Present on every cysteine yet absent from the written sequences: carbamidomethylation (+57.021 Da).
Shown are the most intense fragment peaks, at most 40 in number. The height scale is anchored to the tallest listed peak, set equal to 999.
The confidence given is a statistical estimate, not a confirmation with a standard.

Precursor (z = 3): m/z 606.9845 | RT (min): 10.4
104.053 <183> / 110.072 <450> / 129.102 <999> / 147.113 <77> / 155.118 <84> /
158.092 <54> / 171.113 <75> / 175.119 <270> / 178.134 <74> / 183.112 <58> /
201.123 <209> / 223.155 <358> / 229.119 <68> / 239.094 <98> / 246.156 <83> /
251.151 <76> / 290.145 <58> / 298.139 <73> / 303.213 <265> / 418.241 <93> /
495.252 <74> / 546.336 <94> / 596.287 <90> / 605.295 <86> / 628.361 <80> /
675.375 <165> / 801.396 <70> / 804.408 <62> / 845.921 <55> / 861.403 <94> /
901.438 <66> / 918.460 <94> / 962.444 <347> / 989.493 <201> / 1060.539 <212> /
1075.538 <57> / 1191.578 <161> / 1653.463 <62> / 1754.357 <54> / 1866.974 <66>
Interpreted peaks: 147.11 = y1, 303.21 = y2, 418.24 = y3, 546.34 = y4, 675.38 = y5, 804.41 = y6, 918.46 = y7, 989.49 = y8, 495.25 = y8++, 1060.54 = y9, 1191.58 = y10, 596.29 = y10++, 845.92 = y15++, 628.36 = b6, 129.10 = y1-H2O, 901.44 = y7-NH3, 801.40 = y14-H2O++, 183.11 = b2-NH3, 104.05 = M immonium
Best hit: KAVESLMAANEEKDRK, probability 0.99
Monoisotopic mass: 1817.9305 Da
Precursor error: +0.6 ppm
Share of listed intensity explained: 53%
Bonds covered: 11 of 15
Protein: Liprin-beta-1 (PPFIBP1, Q86W92)
Location: 310-325
Species: Homo sapiens

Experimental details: Source organism: Homo sapiens. Conditions of this sample: strain: SW480; material: colon carcinoma cells; treatment: KP1537; extract: cytoplasmic fraction; method: shotgun LC-MS/MS, Q Exactive. Cleaved with trypsin. The data were collected using HCD fragmentation.